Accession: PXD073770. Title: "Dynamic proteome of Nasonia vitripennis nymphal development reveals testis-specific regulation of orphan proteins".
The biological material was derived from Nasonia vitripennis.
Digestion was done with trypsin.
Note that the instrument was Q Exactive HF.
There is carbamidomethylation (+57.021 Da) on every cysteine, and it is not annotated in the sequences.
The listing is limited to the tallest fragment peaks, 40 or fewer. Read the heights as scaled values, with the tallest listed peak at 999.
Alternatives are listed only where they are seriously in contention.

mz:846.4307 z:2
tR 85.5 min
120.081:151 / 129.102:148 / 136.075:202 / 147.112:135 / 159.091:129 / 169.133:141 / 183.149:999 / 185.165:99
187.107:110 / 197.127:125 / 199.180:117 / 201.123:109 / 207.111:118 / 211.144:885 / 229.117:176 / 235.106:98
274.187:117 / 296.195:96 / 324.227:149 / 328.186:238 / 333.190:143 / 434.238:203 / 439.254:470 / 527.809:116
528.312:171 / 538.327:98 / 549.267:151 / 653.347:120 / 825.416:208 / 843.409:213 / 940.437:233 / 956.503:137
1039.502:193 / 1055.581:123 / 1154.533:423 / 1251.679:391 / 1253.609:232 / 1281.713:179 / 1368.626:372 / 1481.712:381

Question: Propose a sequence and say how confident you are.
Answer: PLLDVDVDYLDTWK
Chance of being right: 99%

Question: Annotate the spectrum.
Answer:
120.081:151 unassigned / 129.102:148 y1-H2O / 136.075:202 immonium Y / 147.112:135 y1 / 159.091:129 immonium W / 169.133:141 unassigned / 183.149:999 a2 / 185.165:99 unassigned
187.107:110 unassigned / 197.127:125 unassigned / 199.180:117 unassigned / 201.123:109 internal LD-CO / 207.111:118 unassigned / 211.144:885 b2 / 229.117:176 internal LD / 235.106:98 unassigned
274.187:117 unassigned / 296.195:96 unassigned / 324.227:149 b3 / 328.186:238 internal LDV / 333.190:143 y2 / 434.238:203 y3 / 439.254:470 b4 / 527.809:116 unassigned
528.312:171 unassigned / 538.327:98 b5 / 549.267:151 y4 / 653.347:120 b6 / 825.416:208 y6 / 843.409:213 unassigned / 940.437:233 y7 / 956.503:137 unassigned
1039.502:193 y8 / 1055.581:123 unassigned / 1154.533:423 y9 / 1251.679:391 unassigned / 1253.609:232 y10 / 1281.713:179 unassigned / 1368.626:372 y11 / 1481.712:381 y12

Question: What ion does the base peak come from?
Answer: For m/z 183.149, the assignment is a2: the first 2 residues (PL), charge 1+, minus CO.

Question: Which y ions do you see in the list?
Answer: y1, y2, y3, y4, y6, y7, y8, y9, y10, y11 and y12.

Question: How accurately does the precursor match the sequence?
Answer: m/z calculated: 846.4300. Resulting error: +0.9 ppm.

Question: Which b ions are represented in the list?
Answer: b2, b3, b4, b5 and b6.